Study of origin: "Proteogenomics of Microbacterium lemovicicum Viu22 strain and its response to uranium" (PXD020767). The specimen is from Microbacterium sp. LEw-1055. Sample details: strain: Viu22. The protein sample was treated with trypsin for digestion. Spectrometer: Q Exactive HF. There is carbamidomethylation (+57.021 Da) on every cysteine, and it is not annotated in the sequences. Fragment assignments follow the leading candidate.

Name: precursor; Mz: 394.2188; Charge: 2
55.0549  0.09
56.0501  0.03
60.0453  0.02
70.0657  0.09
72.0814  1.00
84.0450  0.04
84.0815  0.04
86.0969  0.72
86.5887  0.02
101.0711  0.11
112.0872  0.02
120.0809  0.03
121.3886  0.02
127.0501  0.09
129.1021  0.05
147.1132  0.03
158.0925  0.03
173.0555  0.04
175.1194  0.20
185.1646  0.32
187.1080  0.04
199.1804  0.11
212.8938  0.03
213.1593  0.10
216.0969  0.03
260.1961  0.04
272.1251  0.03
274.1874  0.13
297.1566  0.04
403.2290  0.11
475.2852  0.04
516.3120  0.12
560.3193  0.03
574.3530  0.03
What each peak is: y1 (175.1194), y2 (274.1874), y3 (403.2290), y4 (516.3120), b2 (173.0555), b3 (272.1251), y1-NH3 (158.0925), int VL-CO (185.1646), int VL (213.1593), Imm-V (72.0814), Imm-E-H2O (84.0450), Imm-L/I (86.0969), Imm-R-NH3 (112.0872)
Peptide: GDVLEVR
Est. probability: 0.98
Other contenders: none close
Mods: none | Theoretical neutral mass: 786.4236 Da | Precursor error: -0.7 ppm | Share of listed intensity explained: 74% | Bonds covered: 5 of 6 | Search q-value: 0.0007 | Measured neutral mass: 786.423 Da | Order not fixed by the main ion series: G1-D2